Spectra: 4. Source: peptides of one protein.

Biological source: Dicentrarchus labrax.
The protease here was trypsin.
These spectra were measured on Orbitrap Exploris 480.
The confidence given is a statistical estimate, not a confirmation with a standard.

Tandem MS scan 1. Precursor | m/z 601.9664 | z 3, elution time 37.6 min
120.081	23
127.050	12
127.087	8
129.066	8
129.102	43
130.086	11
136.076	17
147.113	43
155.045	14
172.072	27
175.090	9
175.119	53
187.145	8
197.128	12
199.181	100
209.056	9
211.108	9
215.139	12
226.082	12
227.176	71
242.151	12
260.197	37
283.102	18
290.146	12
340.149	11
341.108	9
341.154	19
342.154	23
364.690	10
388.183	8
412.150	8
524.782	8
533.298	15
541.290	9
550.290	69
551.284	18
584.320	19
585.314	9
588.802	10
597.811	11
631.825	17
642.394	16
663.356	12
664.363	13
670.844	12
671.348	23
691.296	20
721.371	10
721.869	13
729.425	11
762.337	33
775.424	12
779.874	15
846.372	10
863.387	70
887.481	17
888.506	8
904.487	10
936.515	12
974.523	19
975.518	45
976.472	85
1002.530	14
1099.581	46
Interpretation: GNEGALYPDGTSPELKR - near certain
Peak labels:
120.081	23	unknown
127.050	12	unknown
127.087	8	unknown
129.066	8	unknown
129.102	43	unknown
130.086	11	unknown
136.076	17	Y immonium
147.113	43	unknown
155.045	14	b2-NH3
172.072	27	b2
175.090	9	unknown
175.119	53	y1
187.145	8	unknown
197.128	12	unknown
199.181	100	unknown
209.056	9	unknown
211.108	9	unknown
215.139	12	unknown
226.082	12	unknown
227.176	71	unknown
242.151	12	internal-GAL
260.197	37	unknown
283.102	18	b3-H2O
290.146	12	unknown
340.149	11	unknown
341.108	9	b4-NH3
341.154	19	unknown
342.154	23	unknown
364.690	10	unknown
388.183	8	unknown
412.150	8	b5-NH3
524.782	8	unknown
533.298	15	unknown
541.290	9	y10-H2O^2+
550.290	69	y10^2+
551.284	18	unknown
584.320	19	unknown
585.314	9	unknown
588.802	10	unknown
597.811	11	unknown
631.825	17	y11^2+
642.394	16	y5
663.356	12	unknown
664.363	13	unknown
670.844	12	unknown
671.348	23	unknown
691.296	20	unknown
721.371	10	unknown
721.869	13	unknown
729.425	11	y6
762.337	33	unknown
775.424	12	unknown
779.874	15	unknown
846.372	10	unknown
863.387	70	unknown
887.481	17	unknown
888.506	8	unknown
904.487	10	unknown
936.515	12	unknown
974.523	19	unknown
975.518	45	unknown
976.472	85	unknown
1002.530	14	y9
1099.581	46	y10
Another precursor seems to contribute: LIITANTADDR, charge 2, m/z 601.82; its peaks: 227.176 is b2 | 290.146 is y2 | 691.296 is y6 | 762.337 is y7 | 863.387 is y8 | 976.472 is y9

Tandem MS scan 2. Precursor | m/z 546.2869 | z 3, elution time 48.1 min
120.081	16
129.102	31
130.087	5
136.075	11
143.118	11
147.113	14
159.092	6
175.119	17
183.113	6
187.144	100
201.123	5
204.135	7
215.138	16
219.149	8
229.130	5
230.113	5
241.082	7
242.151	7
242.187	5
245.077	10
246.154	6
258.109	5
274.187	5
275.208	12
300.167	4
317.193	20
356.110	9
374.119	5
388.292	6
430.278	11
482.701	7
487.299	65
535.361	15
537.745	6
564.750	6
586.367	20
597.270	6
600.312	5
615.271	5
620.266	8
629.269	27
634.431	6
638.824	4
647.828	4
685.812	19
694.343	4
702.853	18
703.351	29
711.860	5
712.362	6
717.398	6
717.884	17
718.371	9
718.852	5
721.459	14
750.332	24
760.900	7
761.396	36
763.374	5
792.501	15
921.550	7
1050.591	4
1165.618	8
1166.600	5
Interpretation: TLQEDEEASVFLKK - near certain
Peak labels:
120.081	16	F immonium
129.102	31	y1-H2O
130.087	5	y1-NH3
136.075	11	unknown
143.118	11	unknown
147.113	14	y1
159.092	6	unknown
175.119	17	unknown
183.113	6	unknown
187.144	100	a2
201.123	5	unknown
204.135	7	unknown
215.138	16	b2
219.149	8	unknown
229.130	5	unknown
230.113	5	unknown
241.082	7	unknown
242.151	7	unknown
242.187	5	unknown
245.077	10	unknown
246.154	6	unknown
258.109	5	unknown
274.187	5	unknown
275.208	12	y2
300.167	4	unknown
317.193	20	unknown
356.110	9	internal-EDE-H2O
374.119	5	internal-EDE
388.292	6	y3
430.278	11	unknown
482.701	7	unknown
487.299	65	unknown
535.361	15	y4
537.745	6	unknown
564.750	6	unknown
586.367	20	unknown
597.270	6	unknown
600.312	5	unknown
615.271	5	unknown
620.266	8	unknown
629.269	27	unknown
634.431	6	y5
638.824	4	y11-H2O^2+
647.828	4	y11^2+
685.812	19	unknown
694.343	4	unknown
702.853	18	y12-H2O^2+
703.351	29	y12-NH3^2+
711.860	5	y12^2+
712.362	6	y12^2+ isotope
717.398	6	unknown
717.884	17	unknown
718.371	9	unknown
718.852	5	unknown
721.459	14	y6
750.332	24	unknown
760.900	7	unknown
761.396	36	unknown
763.374	5	unknown
792.501	15	y7
921.550	7	y8
1050.591	4	y9
1165.618	8	y10
1166.600	5	unknown

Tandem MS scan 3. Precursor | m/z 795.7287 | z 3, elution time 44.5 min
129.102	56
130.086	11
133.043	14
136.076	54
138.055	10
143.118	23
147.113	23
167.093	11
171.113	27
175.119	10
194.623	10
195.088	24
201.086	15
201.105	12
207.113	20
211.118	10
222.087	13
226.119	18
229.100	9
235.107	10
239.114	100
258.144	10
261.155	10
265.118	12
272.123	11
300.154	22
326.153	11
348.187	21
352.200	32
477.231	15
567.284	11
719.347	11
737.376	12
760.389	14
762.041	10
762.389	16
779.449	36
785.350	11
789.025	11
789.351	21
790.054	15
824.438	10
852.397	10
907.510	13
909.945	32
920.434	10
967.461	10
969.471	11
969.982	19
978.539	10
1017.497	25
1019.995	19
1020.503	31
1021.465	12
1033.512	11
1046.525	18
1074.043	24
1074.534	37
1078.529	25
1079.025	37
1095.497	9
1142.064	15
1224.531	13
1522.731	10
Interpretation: THITNPAQGLKENEDFIESNK - near certain
Peak labels:
129.102	56	y1-H2O
130.086	11	y1-NH3
133.043	14	unknown
136.076	54	unknown
138.055	10	unknown
143.118	23	unknown
147.113	23	y1
167.093	11	unknown
171.113	27	unknown
175.119	10	unknown
194.623	10	unknown
195.088	24	unknown
201.086	15	unknown
201.105	12	unknown
207.113	20	unknown
211.118	10	a2
222.087	13	unknown
226.119	18	unknown
229.100	9	unknown
235.107	10	unknown
239.114	100	b2
258.144	10	unknown
261.155	10	y2
265.118	12	unknown
272.123	11	unknown
300.154	22	unknown
326.153	11	unknown
348.187	21	y3
352.200	32	b3
477.231	15	y4
567.284	11	b5
719.347	11	unknown
737.376	12	y6
760.389	14	unknown
762.041	10	y20^3+
762.389	16	unknown
779.449	36	unknown
785.350	11	unknown
789.025	11	unknown
789.351	21	unknown
790.054	15	precursor-NH3^3+
824.438	10	unknown
852.397	10	y7
907.510	13	unknown
909.945	32	y16^2+
920.434	10	unknown
967.461	10	unknown
969.471	11	unknown
969.982	19	unknown
978.539	10	unknown
1017.497	25	y18^2+
1019.995	19	unknown
1020.503	31	unknown
1021.465	12	unknown
1033.512	11	unknown
1046.525	18	unknown
1074.043	24	y19^2+
1074.534	37	unknown
1078.529	25	unknown
1079.025	37	unknown
1095.497	9	y9
1142.064	15	unknown
1224.531	13	y10
1522.731	10	y13

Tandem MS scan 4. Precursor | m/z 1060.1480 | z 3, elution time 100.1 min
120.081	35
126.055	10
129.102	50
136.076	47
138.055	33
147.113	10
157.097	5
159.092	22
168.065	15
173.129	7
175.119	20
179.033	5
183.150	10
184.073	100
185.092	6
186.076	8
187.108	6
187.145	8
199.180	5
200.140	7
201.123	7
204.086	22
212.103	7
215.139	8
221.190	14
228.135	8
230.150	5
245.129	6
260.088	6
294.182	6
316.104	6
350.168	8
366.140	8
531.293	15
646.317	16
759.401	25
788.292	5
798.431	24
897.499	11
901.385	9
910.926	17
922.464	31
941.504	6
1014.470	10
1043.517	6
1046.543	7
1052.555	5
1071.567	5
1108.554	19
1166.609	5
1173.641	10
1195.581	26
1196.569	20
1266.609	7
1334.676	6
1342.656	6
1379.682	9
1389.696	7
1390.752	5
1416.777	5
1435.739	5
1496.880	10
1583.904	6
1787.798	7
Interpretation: SGDYMYALLFMVSDENFSWYLDENIR - near certain
Peak labels:
120.081	35	F immonium
126.055	10	unknown
129.102	50	unknown
136.076	47	Y immonium
138.055	33	unknown
147.113	10	unknown
157.097	5	unknown
159.092	22	W immonium
168.065	15	unknown
173.129	7	unknown
175.119	20	y1
179.033	5	unknown
183.150	10	unknown
184.073	100	unknown
185.092	6	unknown
186.076	8	unknown
187.108	6	unknown
187.145	8	unknown
199.180	5	unknown
200.140	7	unknown
201.123	7	unknown
204.086	22	unknown
212.103	7	unknown
215.139	8	unknown
221.190	14	unknown
228.135	8	unknown
230.150	5	unknown
245.129	6	unknown
260.088	6	b3
294.182	6	unknown
316.104	6	unknown
350.168	8	unknown
366.140	8	unknown
531.293	15	y4
646.317	16	y5
759.401	25	y6
788.292	5	b7
798.431	24	unknown
897.499	11	unknown
901.385	9	b8
910.926	17	unknown
922.464	31	y7
941.504	6	unknown
1014.470	10	b9
1043.517	6	unknown
1046.543	7	unknown
1052.555	5	unknown
1071.567	5	unknown
1108.554	19	y8
1166.609	5	unknown
1173.641	10	unknown
1195.581	26	y9
1196.569	20	unknown
1266.609	7	unknown
1334.676	6	unknown
1342.656	6	y10
1379.682	9	unknown
1389.696	7	unknown
1390.752	5	unknown
1416.777	5	unknown
1435.739	5	unknown
1496.880	10	unknown
1583.904	6	unknown
1787.798	7	y14

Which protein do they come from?
Hephaestin (cp, A0A8C4EIT7).

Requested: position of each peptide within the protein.
TLQEDEEASVFLKK (49-62), GNEGALYPDGTSPELKR (133-149), SGDYMYALLFMVSDENFSWYLDENIR (216-241), THITNPAQGLKENEDFIESNK (242-262).

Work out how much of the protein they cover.
7% (78 of 1115 residues).